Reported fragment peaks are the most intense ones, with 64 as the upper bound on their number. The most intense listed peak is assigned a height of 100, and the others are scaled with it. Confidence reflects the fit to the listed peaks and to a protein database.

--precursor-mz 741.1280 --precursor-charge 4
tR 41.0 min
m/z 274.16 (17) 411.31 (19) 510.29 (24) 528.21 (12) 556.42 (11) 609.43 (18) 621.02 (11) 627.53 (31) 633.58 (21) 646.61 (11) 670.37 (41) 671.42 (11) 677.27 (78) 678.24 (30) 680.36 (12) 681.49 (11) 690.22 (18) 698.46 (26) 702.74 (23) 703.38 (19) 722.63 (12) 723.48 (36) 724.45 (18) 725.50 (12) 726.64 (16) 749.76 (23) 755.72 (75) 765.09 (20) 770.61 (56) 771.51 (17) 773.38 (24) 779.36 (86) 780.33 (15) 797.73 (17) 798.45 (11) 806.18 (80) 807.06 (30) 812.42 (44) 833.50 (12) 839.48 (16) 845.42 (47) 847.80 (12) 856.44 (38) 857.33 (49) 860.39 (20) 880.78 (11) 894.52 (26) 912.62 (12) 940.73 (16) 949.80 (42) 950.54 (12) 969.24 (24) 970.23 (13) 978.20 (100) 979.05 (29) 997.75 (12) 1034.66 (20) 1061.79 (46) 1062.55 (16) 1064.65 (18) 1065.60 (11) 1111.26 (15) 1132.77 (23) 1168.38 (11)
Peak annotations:
m/z 556.42: y4
m/z 670.37: y5
m/z 621.02: y10^2
m/z 770.61: y13^2
m/z 806.18: y14^2
m/z 856.44: y15^2
m/z 949.80: y16^2
m/z 978.20: y17^2
m/z 1034.66: y18^2
m/z 1132.77: y20^2
m/z 755.72: y20^3
m/z 1168.38: y21^2
m/z 779.36: y21^3
m/z 812.42: y22^3
m/z 845.42: y23^3
m/z 627.53: b6
m/z 698.46: b7
m/z 894.52: b9
m/z 1064.65: b11
m/z 1061.79: b20^2
m/z 1111.26: b21^2
m/z 510.29: b5-18
m/z 609.43: b6-18
m/z 723.48: y19^3 or y6-18
m/z 671.42: y5+i
m/z 1065.60: b11+i
Peptide: EVAEVVAPVLGWTAADIDREVANYM[+15.9949]AR [99%]
Modified residues: oxidation on M25
Share of listed intensity explained: 56%
Protein's organism: Mycobacterium tuberculosis
Precursor neutral mass: 2960.483 Da

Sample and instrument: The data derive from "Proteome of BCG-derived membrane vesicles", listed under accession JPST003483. organism=Mycobacterium tuberculosis variant bovis BCG. Recorded for this sample: strain: BCG; material: membrane vesicles; extract: SDS-PAGE in-gel tryptic digest. Proteins were subjected to digestion with trypsin. Data acquired on LTQ Orbitrap Velos Pro. Fragment masses are of low resolution, good to about 0.5 m/z.